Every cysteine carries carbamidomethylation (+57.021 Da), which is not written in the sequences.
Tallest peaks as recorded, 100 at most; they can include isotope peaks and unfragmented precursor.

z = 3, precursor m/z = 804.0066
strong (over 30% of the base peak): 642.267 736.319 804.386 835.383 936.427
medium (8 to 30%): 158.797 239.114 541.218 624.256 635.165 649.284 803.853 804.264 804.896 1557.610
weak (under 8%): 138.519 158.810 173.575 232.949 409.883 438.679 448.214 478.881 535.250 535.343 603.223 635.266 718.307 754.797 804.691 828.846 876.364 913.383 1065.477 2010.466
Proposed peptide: THCAATPSSSEDTETVSNSSEGR 0.99
Modified residues: only the fixed ones | Precursor mass error: -0.3 ppm | Explained intensity: 68% | Protein's organism: Homo sapiens | Neutral mass: 2408.998 Da | Order taken from the database: T1-H2, C3-A5, P7-S9, S10-T13, S20-R23
Marked peaks:
b2: 239.114
y4: 448.214
y5: 535.250
b5: 541.218
internal PSSSED: 603.223
b6-H2O: 624.256
b6: 642.267
y6: 649.284
y7-H2O: 718.307
y7: 736.319
b16-H2O++: 828.846
y8: 835.383
y17-NH3++: 876.364
b9: 913.383
y9: 936.427
y10: 1065.477
b15-H2O: 1557.610

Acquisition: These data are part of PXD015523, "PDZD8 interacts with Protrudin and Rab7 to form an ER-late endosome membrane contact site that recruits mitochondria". The sample is from Homo sapiens. Recorded for this sample: strain: HCT116; material: cells; treatment: DSP crosslinking; extract: immunoprecipitation, on-bead tryptic digest. Cleaved with trypsin. Instrument | Q Exactive Plus. Multiply charged fragments may be listed at their singly charged m/z, since the data were charge-deconvoluted.